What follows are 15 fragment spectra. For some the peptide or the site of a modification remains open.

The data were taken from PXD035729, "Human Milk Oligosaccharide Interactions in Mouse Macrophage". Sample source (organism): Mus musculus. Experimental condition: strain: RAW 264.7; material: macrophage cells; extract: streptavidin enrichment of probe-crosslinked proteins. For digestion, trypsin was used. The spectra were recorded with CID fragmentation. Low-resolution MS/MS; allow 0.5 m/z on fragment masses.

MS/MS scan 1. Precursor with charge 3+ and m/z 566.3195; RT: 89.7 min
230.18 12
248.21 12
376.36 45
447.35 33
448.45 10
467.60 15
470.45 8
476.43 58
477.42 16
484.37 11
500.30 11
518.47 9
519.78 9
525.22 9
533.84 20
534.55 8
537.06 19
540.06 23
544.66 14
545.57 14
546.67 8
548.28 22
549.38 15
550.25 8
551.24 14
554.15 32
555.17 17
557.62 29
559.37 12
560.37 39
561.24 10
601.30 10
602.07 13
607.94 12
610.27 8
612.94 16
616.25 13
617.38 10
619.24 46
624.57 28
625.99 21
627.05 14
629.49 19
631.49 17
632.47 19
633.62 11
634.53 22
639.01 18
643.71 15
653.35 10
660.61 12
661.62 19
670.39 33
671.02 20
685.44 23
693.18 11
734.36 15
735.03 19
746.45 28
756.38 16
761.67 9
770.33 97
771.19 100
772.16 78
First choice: no reliable match

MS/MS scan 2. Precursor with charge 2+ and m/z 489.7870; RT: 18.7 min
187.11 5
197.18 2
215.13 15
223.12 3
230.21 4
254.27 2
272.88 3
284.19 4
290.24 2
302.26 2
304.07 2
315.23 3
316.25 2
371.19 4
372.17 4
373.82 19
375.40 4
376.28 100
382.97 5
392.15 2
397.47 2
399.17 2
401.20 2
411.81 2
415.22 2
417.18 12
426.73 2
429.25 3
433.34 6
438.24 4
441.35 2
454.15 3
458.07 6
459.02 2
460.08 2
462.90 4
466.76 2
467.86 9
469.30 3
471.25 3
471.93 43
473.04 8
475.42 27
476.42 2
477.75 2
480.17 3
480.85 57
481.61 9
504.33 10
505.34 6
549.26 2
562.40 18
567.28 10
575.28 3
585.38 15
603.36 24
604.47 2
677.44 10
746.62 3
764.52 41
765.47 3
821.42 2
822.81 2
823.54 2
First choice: LTSDSVK(+229.16) [0.99]
Modifications: a TMT 6/10/11-plex tag on K7 | Bonds covered: 5 of 6
Matched peaks: 187.11 [a2] | 197.18 [b2-H2O] | 215.13 [b2] | 284.19 [b3-H2O] | 302.26 [b3] | 373.82 [y5-H2O(2+)] | 376.28 [y1] | 399.17 [b4-H2O] | 417.18 [b4] | 475.42 [y2] | 476.42 [y2 M+1] | 480.85 [precursor-H2O(2+)] | 504.33 [b5] | 562.40 [y3] | 585.38 [b6-H2O] | 603.36 [b6] | 604.47 [b6 M+1] | 677.44 [y4] | 764.52 [y5] | 765.47 [y5 M+1]

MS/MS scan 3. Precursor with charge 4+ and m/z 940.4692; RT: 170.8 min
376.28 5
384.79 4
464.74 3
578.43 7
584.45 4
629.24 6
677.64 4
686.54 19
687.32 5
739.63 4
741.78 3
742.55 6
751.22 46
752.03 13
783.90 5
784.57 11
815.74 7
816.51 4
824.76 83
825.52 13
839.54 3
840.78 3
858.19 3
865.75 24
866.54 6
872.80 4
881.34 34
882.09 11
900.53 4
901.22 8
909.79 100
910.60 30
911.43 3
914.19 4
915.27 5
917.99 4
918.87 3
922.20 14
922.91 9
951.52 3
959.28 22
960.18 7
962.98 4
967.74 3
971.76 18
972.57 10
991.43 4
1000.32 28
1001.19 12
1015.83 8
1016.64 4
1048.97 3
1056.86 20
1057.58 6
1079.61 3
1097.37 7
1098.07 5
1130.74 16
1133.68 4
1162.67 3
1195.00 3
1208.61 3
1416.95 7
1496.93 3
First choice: FQSSAVM(+15.99)ALQEASEAYLVGLFEDTNLC(+57.02)AIHAK(+229.16) [0.99]
Modifications: oxidation on M7, carbamidomethylation on C27 and a TMT 6/10/11-plex tag on K32 | Bonds covered: 16 of 31
Matched peaks: 376.28 [y1] | 464.74 [y6(2+)] | 578.43 [y8(2+)] | 584.45 [y3] | 686.54 [y10(2+)] | 751.22 [y11(2+)] | 824.76 [y12(2+)] | 865.75 [b16(2+)] | 881.34 [y13(2+)] | 909.79 [y14(2+)] | 922.20 [b17(2+)] | 951.52 [b9] | 959.28 [y15(2+)] | 971.76 [b18(2+)] | 1000.32 [b19(2+)] | 1015.83 [y16(2+)] | 1056.86 [b20(2+)] | 1079.61 [b10] | 1097.37 [y17(2+)] | 1208.61 [b11] | 1496.93 [y25(2+)]

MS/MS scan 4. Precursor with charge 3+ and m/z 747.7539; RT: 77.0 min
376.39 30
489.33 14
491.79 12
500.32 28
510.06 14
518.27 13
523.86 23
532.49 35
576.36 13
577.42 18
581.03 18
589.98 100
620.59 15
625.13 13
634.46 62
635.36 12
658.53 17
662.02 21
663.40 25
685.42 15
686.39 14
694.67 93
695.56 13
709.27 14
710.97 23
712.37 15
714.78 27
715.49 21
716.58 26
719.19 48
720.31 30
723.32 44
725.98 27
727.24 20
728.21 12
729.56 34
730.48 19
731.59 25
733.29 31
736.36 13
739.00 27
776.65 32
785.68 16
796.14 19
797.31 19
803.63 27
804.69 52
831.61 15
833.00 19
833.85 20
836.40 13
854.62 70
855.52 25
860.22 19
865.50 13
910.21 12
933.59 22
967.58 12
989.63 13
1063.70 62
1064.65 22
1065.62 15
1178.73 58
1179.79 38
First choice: FK(+229.16)GQILM(+15.99)PNIGYGSNK(+229.16) [0.98]
Modifications: a TMT 6/10/11-plex tag on K2, oxidation on M7 and a TMT 6/10/11-plex tag on K16 | Bonds covered: 10 of 15 | Taxon: Mus musculus
Matched peaks: 376.39 [y1] | 532.49 [b7(2+) or y8-H2O(2+)] | 577.42 [y3] | 581.03 [b8(2+) or y9-H2O(2+)] | 589.98 [y9(2+)] | 634.46 [y4] | 635.36 [y4 M+1] | 663.40 [y10(2+)] | 694.67 [b10(2+)] | 723.32 [b11(2+)] | 776.65 [y12(2+)] | 803.63 [b5] | 804.69 [b12(2+)] | 833.00 [b13(2+)] | 854.62 [y6] | 855.52 [y6 M+1] | 933.59 [b15(2+)] | 967.58 [y7] | 1063.70 [b7] | 1064.65 [b7 M+1] | 1178.73 [y9] | 1179.79 [y9 M+1]

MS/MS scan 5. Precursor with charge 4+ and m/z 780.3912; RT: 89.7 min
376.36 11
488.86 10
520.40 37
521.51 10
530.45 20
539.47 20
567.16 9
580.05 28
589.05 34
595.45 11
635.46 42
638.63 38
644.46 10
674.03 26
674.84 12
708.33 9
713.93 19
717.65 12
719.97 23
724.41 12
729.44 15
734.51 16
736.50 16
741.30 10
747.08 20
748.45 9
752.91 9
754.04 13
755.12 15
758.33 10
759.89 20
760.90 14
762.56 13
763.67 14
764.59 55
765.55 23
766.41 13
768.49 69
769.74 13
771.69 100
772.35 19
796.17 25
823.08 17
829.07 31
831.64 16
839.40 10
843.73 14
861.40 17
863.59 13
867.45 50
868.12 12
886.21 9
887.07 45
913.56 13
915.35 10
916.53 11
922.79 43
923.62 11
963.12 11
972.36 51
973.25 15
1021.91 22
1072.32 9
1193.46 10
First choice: no reliable match

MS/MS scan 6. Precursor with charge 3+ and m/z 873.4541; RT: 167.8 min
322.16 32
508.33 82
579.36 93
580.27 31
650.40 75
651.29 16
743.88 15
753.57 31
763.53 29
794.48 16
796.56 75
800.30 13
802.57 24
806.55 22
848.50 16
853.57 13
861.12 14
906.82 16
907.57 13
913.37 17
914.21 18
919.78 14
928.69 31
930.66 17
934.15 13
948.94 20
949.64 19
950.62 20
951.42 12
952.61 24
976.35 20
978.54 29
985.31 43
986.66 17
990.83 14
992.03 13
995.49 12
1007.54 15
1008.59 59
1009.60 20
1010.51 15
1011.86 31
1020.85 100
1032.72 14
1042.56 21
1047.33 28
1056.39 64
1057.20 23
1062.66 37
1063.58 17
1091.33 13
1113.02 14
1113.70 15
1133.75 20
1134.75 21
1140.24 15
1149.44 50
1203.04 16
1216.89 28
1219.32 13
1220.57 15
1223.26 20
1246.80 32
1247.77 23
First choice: TIPGAQGQPVIAIGGSYGGMLAAWFR [0.99]
Modifications: none | Bonds covered: 11 of 25 | Taxon: Mus musculus
Matched peaks: 322.16 [y2] | 508.33 [y3] | 579.36 [y4] | 580.27 [y4 M+1] | 650.40 [y5] | 651.29 [y5 M+1] | 753.57 [b8] | 763.53 [y6] | 928.69 [b20(2+)] | 949.64 [b10] | 985.31 [b21(2+)] | 1008.59 [y9] | 1009.60 [y9 M+1] | 1011.86 [b22-H2O(2+)] | 1020.85 [b22(2+)] | 1047.33 [b23-H2O(2+)] | 1056.39 [b23(2+)] | 1062.66 [b11] | 1063.58 [b11 M+1] | 1133.75 [b12] | 1140.24 [b24-H2O(2+)] | 1149.44 [b24(2+)] | 1246.80 [b13] | 1247.77 [b13 M+1]

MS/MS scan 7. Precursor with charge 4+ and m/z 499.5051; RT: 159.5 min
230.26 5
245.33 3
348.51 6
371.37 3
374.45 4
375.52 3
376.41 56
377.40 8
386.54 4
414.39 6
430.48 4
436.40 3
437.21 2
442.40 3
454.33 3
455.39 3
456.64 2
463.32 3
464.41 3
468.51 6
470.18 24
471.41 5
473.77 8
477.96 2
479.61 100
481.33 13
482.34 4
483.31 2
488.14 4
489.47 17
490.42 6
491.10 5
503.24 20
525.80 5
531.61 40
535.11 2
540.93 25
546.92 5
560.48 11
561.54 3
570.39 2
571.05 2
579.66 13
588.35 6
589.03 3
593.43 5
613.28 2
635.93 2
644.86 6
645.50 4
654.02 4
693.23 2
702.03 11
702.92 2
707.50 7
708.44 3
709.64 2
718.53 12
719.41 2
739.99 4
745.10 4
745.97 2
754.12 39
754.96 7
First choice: (+229.16)-SYLNMDAIMEAIK(+229.16) + a calcium ion in place of two protons (+37.947 Da) (site open) [0.90]
Taxon: Mus musculus
Matched peaks: 376.41 [y1] | 377.40 [y1 M+1] | 489.47 [y2] | 490.42 [y2 M+1] | 503.24 [y7(2+)] | 531.61 [b7(2+)] | 560.48 [y3] | 561.54 [y3 M+1] | 579.66 [y8(2+) or b8-H2O(2+)] | 593.43 [b3] | 702.03 [y10(2+)] | 707.50 [b4] | 708.44 [b4 M+1] | 718.53 [b10(2+)] | 754.12 [b11(2+)]

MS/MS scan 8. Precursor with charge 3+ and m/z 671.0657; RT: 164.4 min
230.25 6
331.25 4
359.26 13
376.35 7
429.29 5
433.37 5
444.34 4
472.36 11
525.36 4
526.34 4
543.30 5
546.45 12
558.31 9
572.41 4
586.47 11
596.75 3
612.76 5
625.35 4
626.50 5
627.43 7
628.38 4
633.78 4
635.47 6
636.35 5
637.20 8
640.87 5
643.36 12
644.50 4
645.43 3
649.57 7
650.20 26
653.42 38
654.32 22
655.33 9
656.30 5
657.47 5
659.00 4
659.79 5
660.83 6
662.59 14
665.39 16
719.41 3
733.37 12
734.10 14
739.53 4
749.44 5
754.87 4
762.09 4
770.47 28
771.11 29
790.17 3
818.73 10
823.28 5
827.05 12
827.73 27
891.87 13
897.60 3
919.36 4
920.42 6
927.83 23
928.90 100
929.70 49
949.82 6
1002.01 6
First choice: (+229.16)-EIPGIYVLSLEIGK(+229.16) with a sodium ion in place of a proton (+21.982 Da); the site is not settled [0.90]
Taxon: Mus musculus
Matched peaks: 331.25 [a1] | 359.26 [b1] | 376.35 [y1] | 433.37 [y2] | 444.34 [a2] | 472.36 [b2] | 546.45 [y3] | 558.31 [b8(2+)] | 626.50 [b4] | 637.20 [y9(2+)] | 665.39 [precursor-H2O(3+)] | 733.37 [b11(2+)] | 739.53 [b5] | 770.47 [y12(2+)] | 790.17 [b12(2+)] | 827.05 [y13(2+)] | 897.60 [y6]

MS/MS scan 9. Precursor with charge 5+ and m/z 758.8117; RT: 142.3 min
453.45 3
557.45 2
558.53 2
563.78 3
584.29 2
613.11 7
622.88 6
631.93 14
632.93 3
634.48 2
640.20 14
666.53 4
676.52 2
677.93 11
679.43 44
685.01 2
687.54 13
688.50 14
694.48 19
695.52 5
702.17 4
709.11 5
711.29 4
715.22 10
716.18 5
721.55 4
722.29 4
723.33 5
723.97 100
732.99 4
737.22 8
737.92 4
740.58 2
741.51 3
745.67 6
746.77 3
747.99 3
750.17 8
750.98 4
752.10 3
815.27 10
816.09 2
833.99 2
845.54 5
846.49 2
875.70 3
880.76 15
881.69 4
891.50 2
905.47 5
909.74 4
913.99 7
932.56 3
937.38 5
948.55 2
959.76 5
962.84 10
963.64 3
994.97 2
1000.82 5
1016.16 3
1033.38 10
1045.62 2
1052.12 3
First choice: (+229.16)-IITHPNFNGNTLDNDIMLIK(+229.16)LSSPATLNSR with a sodium ion in place of a proton (+21.982 Da); the site is not settled [0.90]
Taxon: Sus scrofa
Matched peaks: 557.45 [b3] | 694.48 [b4] | 695.52 [b4 M+1] | 815.27 [y13(2+)] | 845.54 [y8] | 846.49 [y8 M+1] | 880.76 [y14(2+)] | 932.56 [y9] | 962.84 [y24(3+)] | 1045.62 [y10]

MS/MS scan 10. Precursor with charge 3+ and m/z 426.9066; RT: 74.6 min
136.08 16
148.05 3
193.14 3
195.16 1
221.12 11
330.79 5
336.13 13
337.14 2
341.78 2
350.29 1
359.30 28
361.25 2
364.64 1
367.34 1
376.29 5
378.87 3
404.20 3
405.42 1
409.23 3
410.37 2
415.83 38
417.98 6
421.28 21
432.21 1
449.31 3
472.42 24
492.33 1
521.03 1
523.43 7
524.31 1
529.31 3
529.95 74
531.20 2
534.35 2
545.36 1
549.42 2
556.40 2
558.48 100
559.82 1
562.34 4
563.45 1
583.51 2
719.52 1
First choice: YGDLLGHFK(+229.16) [0.99]
Modifications: a TMT 6/10/11-plex tag on K9 | Bonds covered: 8 of 8 | Taxon: Mus musculus
Matched peaks: 136.08 [imm. Y] | 193.14 [a2] | 221.12 [b2] | 330.79 [y3(2+)] | 336.13 [b3] | 359.30 [y4(2+) or y1-NH3] | 376.29 [y1] | 378.87 [b7(2+)] | 415.83 [y5(2+)] | 449.31 [b4] | 472.42 [y6(2+)] | 523.43 [y2] | 524.31 [y2 M+1] | 529.95 [y7(2+)] | 549.42 [y8-H2O(2+)] | 558.48 [y8(2+)] | 562.34 [b5] | 563.45 [b5 M+1]

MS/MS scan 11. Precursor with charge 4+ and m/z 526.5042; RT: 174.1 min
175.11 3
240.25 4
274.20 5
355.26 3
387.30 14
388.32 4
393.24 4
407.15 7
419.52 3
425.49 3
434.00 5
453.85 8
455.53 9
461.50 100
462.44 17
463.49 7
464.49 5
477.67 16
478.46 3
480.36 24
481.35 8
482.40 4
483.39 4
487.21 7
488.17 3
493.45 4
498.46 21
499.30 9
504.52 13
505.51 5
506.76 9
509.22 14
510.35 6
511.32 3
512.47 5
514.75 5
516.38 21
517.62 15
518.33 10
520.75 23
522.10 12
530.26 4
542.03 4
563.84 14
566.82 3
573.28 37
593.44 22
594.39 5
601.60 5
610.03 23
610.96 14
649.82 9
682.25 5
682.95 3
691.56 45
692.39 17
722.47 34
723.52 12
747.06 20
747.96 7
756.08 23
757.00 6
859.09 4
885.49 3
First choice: (+229.16)-YSLEYYMGLAEELVR, carrying a calcium ion in place of two protons (+37.947 Da) at an undetermined site [0.90]
Matched peaks: 175.11 [y1] | 274.20 [y2] | 387.30 [y3] | 388.32 [y3 M+1] | 393.24 [b1] | 453.85 [y8-H2O(2+)] | 480.36 [b2] | 481.35 [b2 M+1] | 498.46 [y4-H2O] | 516.38 [y4] | 522.10 [precursor-H2O(4+)] | 593.44 [b3] | 594.39 [b3 M+1] | 610.03 [y10(2+) or b8-H2O(2+)] | 691.56 [y11(2+)] | 722.47 [b4] | 723.52 [b4 M+1] | 747.06 [y12-H2O(2+)] | 756.08 [y12(2+)] | 859.09 [b12(2+)] | 885.49 [b5]

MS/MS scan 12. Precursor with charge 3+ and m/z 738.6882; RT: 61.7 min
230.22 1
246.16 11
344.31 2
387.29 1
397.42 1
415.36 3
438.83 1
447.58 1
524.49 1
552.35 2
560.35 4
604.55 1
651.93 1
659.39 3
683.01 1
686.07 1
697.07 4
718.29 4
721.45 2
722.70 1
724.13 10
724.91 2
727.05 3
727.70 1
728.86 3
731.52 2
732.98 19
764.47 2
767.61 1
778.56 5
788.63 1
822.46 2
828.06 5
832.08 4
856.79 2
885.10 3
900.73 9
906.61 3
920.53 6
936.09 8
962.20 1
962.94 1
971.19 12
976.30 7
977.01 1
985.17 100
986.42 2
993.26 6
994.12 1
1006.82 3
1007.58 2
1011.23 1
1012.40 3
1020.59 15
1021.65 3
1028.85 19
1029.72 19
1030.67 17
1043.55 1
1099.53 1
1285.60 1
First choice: not identified

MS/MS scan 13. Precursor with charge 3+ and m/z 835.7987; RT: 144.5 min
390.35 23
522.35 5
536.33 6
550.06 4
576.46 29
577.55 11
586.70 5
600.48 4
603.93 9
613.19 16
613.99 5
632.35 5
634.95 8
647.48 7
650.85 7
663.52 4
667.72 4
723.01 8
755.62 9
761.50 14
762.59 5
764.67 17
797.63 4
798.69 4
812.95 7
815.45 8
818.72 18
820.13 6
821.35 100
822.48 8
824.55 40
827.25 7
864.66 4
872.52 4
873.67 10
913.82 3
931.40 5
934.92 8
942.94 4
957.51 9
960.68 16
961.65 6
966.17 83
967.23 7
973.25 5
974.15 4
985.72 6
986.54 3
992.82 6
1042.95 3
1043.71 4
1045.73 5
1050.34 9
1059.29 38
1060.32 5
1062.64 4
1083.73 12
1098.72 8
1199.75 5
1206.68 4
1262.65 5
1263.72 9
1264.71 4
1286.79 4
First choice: (+229.16)-VSINTVNLTAGPQ(+0.98)VMEVTVFR [0.25]; or (+229.16)-VSINTVNLTAGPQVMEVTVFR as its M+1 isotope [0.25]; or (+229.16)-VSIN(+0.98)TVNLTAGPQVMEVTVFR [0.05]
Matched peaks for the first candidate: 522.35 [y4] | 603.93 [y10(2+)] | 613.19 [b10-H2O(2+)] | 632.35 [y11(2+)] | 812.95 [b14(2+)] | 815.45 [a6] | 957.51 [b7] | 1045.73 [y19(2+)] | 1083.73 [b19-H2O(2+)] | 1206.68 [y10] | 1263.72 [y11] | 1264.71 [y11 M+1]

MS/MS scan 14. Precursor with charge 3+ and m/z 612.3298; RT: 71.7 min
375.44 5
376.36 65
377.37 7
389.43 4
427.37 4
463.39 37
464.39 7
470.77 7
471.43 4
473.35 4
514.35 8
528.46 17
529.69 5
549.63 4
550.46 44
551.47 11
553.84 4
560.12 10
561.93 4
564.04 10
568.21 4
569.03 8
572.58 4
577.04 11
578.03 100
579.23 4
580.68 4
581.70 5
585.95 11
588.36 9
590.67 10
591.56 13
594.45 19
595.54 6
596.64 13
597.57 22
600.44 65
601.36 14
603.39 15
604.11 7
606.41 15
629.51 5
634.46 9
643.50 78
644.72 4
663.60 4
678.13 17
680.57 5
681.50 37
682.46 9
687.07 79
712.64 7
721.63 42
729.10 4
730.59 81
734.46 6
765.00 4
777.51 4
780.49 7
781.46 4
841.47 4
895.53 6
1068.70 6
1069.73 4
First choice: K(+229.16)AYGGAYDVMSSK(+229.16) [0.80]; or (+229.16)-KAYGGAYDVMSSK(+229.16) [0.10]
Taxon: Mus musculus
Matched peaks for the first candidate: 376.36 [y1] | 377.37 [y1 M+1] | 389.43 [b6(2+)] | 463.39 [y2] | 464.39 [y2 M+1] | 528.46 [b8(2+)] | 550.46 [y3] | 551.47 [y3 M+1] | 569.03 [b9-H2O(2+)] | 578.03 [b9(2+)] | 606.41 [precursor-H2O(3+)] | 634.46 [b10-H2O(2+)] | 643.50 [b10(2+)] | 678.13 [b11-H2O(2+)] | 681.50 [y4] | 682.46 [y4 M+1] | 687.07 [b11(2+)] | 721.63 [b12-H2O(2+)] | 730.59 [b12(2+)] | 777.51 [b6] | 780.49 [y5] | 781.46 [y5 M+1] | 895.53 [y6]

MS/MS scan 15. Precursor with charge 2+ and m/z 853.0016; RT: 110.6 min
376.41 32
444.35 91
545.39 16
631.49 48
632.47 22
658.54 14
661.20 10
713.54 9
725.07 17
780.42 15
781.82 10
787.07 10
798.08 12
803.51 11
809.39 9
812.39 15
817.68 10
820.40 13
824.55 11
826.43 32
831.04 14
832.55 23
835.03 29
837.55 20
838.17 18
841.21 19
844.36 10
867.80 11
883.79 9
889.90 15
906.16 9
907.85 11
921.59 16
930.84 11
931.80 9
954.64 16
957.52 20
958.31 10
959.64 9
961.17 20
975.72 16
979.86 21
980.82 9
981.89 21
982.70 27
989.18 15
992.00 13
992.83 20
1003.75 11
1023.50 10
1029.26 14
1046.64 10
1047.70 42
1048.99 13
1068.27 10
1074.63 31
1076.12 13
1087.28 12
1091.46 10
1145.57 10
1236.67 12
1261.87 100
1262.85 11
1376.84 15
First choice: (+229.16)-VN(+0.98)TIPGFDGVVK(+229.16) [0.98]
Modifications: a TMT 6/10/11-plex tag on the N-terminus, deamidation on N2 and a TMT 6/10/11-plex tag on K12 | Bonds covered: 7 of 11 | Taxon: Mus musculus
Matched peaks: 376.41 [y1] | 444.35 [b2] | 545.39 [b3] | 631.49 [y4] | 632.47 [y4 M+1] | 658.54 [b4] | 844.36 [precursor-H2O(2+)] | 959.64 [b7] | 1046.64 [a8] | 1047.70 [y8] | 1074.63 [b8] | 1261.87 [y10] | 1262.85 [y10 M+1] | 1376.84 [y11]